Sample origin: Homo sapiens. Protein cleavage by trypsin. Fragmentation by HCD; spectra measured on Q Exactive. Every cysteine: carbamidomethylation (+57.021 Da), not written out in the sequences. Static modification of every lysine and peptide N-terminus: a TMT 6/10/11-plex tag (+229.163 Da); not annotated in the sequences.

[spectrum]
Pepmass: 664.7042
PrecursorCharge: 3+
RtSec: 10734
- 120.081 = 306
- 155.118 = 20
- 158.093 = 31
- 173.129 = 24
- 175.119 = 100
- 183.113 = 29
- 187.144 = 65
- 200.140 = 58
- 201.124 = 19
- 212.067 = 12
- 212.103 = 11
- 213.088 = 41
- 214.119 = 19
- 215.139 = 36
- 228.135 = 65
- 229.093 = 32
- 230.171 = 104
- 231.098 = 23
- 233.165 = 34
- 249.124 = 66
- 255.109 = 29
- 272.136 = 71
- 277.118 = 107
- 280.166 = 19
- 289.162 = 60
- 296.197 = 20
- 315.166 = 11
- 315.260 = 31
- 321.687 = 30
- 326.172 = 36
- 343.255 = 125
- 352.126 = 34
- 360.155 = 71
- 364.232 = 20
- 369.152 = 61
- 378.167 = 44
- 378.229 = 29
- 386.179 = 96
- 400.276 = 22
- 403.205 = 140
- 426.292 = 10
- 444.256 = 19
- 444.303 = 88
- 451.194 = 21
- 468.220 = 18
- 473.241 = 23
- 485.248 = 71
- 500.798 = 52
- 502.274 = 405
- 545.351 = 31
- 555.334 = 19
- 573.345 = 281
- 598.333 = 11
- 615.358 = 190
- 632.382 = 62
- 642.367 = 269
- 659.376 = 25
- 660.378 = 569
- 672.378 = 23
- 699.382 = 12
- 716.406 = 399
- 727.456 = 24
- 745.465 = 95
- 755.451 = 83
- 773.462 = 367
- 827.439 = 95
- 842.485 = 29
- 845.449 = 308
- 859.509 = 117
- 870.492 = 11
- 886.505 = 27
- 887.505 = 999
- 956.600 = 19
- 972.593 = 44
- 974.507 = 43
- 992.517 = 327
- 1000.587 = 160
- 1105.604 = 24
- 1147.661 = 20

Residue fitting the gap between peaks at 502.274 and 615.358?
The two peaks differ by 113.084; this matches leucine or isoleucine (L/I), residue mass 113.084.

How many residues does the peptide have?
Number of residues: 15.

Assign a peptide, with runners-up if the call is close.
LTESLNIFETIVNNR
Match confidence: confident, 99%

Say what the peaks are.
y1 = 175.119 | y2 = 289.162 | y3 = 403.205 | y4 = 502.274 | y5 = 615.358 | y6 = 716.406 | y7 = 845.449 | y8 = 992.517 | y9 = 1105.604 | b1 = 343.255 | b2 = 444.303 | b3 = 573.345 | b4 = 660.378 | b5 = 773.462 | b6 = 887.505 | b7 = 1000.587 | b8 = 1147.661 | y1-17 = 158.093 | y2-17 = 272.136 | y3-17 = 386.179 | y4-17 = 485.248 | y5-17 = 598.333 | y6-17 = 699.382 | y7-18 = 827.439 | y8-18 = 974.507 | b2-18 = 426.292 | b3-18 = 555.334 | b4-18 = 642.367 | b5-18 = 755.451 | a1 = 315.260 | a3 = 545.351 | a4 = 632.382 | a5 = 745.465 | a6 = 859.509 | a7 = 972.593 | internal SL-28 = 173.129 | internal SL-18 = 183.113 | internal TI-28 = 187.144 | internal LN-28 = 200.140 | internal SL = 201.124 | internal TE-18 = 213.088 | internal VN = 214.119 | internal TI = 215.139 | internal LN = 228.135 | internal NN = 229.093 | internal TE = 231.098 | internal FE-28 = 249.124 | internal FE = 277.118 | internal SLN = 315.166 | internal FET-18 = 360.155 | internal FET = 378.167 | imm F = 120.081 | intact tag = 230.171

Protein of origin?
Guanine nucleotide-binding protein subunit alpha-13 (GNA13, Q14344), residues 265 to 279.

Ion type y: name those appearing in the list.
y1, y2, y3, y4, y5, y6, y7, y8 and y9.

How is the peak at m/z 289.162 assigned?
The ion y2 accounts for m/z 289.162: the last 2 residues (NR), charge 1+.